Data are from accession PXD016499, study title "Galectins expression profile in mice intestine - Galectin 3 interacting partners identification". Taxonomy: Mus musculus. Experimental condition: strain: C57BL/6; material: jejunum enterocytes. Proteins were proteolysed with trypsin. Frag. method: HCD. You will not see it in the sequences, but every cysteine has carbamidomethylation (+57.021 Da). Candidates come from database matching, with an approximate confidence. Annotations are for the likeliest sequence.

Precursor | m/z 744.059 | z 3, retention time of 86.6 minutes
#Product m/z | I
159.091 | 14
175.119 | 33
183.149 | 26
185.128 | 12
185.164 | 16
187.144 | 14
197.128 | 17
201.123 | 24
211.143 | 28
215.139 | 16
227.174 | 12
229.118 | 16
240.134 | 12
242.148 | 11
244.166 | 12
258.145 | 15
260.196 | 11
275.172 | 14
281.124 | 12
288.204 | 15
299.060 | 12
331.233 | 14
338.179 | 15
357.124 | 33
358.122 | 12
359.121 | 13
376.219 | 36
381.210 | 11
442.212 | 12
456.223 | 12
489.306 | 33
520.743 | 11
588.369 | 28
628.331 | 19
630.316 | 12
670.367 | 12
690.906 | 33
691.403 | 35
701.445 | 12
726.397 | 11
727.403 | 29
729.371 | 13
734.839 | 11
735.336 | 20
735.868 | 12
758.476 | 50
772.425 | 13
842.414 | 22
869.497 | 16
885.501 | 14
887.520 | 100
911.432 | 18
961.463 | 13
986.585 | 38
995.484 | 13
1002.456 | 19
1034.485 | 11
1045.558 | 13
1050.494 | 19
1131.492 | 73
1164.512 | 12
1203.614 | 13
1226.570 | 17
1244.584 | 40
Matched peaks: int TI-CO (187.144), int TI-H2O (197.128), int ID-CO (201.123), int TI (215.139), int ID (229.118), y2-NH3 (258.145), y2 (275.172), y3 (376.219), b4-NH3 (381.210), y4 (489.306), y5 (588.369), y6 (701.445), b7 (727.403), y7 (758.476), b8 (842.414), y8-H2O (869.497), y8 (887.520), y9 (986.585), b9 (1002.456), b10 (1131.492), b11-H2O (1226.570), b11 (1244.584)
Matches:
1. [+42.0106]-KLGGTIDDCELVEGLVLTQK - 65%
Observed mass: 2229.155 Da